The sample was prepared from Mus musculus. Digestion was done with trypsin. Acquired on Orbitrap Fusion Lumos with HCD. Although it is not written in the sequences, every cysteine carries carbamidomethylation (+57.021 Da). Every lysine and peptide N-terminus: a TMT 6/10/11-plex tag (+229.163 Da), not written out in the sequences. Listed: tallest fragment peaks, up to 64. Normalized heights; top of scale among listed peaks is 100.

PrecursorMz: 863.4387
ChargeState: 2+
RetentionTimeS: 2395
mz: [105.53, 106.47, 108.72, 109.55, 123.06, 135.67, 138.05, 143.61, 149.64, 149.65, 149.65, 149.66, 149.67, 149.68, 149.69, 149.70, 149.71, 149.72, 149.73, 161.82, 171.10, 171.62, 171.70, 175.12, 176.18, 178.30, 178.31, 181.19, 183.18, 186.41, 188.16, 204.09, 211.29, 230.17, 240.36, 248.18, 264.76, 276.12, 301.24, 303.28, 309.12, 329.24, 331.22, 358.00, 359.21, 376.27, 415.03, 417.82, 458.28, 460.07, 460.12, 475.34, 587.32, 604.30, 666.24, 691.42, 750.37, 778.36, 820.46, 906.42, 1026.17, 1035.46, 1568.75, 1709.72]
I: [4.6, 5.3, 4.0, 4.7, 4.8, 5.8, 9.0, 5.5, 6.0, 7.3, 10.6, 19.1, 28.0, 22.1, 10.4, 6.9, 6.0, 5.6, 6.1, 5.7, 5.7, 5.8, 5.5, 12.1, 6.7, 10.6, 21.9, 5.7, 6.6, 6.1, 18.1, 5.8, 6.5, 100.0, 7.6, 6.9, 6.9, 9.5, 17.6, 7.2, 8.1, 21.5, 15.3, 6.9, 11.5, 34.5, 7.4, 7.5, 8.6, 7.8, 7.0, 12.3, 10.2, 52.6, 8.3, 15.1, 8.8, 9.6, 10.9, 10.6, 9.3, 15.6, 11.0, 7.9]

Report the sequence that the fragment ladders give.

The precursor is at m/z 863.4387, its charge is 2+, and its neutral mass is 1724.863 Da.

y ions, from the C-terminus, starting at water plus a proton (19.018):
y1 376.27: +357.25 = K(+229.16)
y2 475.34: +99.07 = V
y4 691.42: +216.08 = a gap that fits D + T, or E + S (order open)
y5 820.46: +129.04 = E
What is left from the last y ion to MH+: 905.41 = a gap (residues unknown)

With a proton (1.007) as the starting point, the b ladder from the N-terminus reads:
b1 329.24: +328.23 = V with the terminal +229.16
b3 604.30: +275.06 = a gap that fits C(+57.02) + D (order open)
b5 778.36: +174.06 = possibly S + S
b6 906.42: +128.06 = Q
b7 1035.46: +129.04 = E

Together the steps give V(275.06 Da)(174.06 Da)QE(216.08 Da)VK, with each open stretch written as its mass.

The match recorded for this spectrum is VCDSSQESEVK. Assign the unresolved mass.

C(cam)D accounts for the 275.06 gap (calc. 275.058).
SS accounts for the 174.06 gap (calc. 174.064).
SE accounts for the 216.08 gap (calc. 216.075).
Total: 1724.866 Da calculated, 1724.863 Da from the precursor.

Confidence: very high
Peak assignments:
230.17,cleaved tag
301.24,a(1)
329.24,b(1)
376.27,y(1)
475.34,y(2)
604.30,b(3)
691.42,y(4)
750.37,a(5)
778.36,b(5)
820.46,y(5)
906.42,b(6)
1035.46,b(7)